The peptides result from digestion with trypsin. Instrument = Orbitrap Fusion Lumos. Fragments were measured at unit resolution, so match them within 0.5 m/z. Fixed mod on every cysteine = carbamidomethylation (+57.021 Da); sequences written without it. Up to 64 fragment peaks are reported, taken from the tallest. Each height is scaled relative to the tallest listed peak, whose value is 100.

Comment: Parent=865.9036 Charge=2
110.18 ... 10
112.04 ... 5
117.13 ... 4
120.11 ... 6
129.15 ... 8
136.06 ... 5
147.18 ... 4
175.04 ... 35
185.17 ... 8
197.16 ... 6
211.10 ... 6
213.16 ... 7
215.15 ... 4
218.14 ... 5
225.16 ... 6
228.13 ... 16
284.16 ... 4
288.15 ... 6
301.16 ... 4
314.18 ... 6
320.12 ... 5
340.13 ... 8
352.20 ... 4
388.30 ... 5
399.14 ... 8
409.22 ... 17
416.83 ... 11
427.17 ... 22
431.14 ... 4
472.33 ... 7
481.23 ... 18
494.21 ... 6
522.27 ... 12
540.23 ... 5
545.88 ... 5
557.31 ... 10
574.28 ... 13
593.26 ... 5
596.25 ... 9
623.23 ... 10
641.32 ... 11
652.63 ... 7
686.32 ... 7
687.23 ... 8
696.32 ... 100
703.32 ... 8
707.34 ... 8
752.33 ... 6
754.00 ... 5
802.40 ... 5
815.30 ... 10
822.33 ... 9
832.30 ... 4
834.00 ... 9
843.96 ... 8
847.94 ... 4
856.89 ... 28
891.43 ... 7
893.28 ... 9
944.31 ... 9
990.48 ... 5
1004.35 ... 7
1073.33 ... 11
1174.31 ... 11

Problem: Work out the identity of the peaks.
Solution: 175.04 y1, 574.28 y4, 703.32 y5, 832.30 y6, 481.23 y7++, 545.88 y8++, 596.25 y9++, 696.32 y11++, 754.00 y12++, 112.04 b1, 225.16 b2, 340.13 b3, 427.17 b4, 540.23 b5, 641.32 b6, 314.18 y2-NH3, 557.31 y4-NH3, 686.32 y5-NH3, 815.30 y6-NH3, 944.31 y7-NH3, 409.22 b4-H2O, 522.27 b5-H2O, 623.23 b6-H2O, 752.33 b7-H2O, 197.16 a2, 399.14 a4, 856.89 precursor-H2O++

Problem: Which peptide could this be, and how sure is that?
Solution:
#1 [-17.0265]-QIDSLTEEEEGWRR [99%]

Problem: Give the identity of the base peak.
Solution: That's y11++ at m/z 696.32, in other words the last 11 residues (SLTEEEEGWRR), charge 2+.

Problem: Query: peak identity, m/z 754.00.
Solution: At m/z 754.00: y12++, corresponding to the last 12 residues (DSLTEEEEGWRR), charge 2+.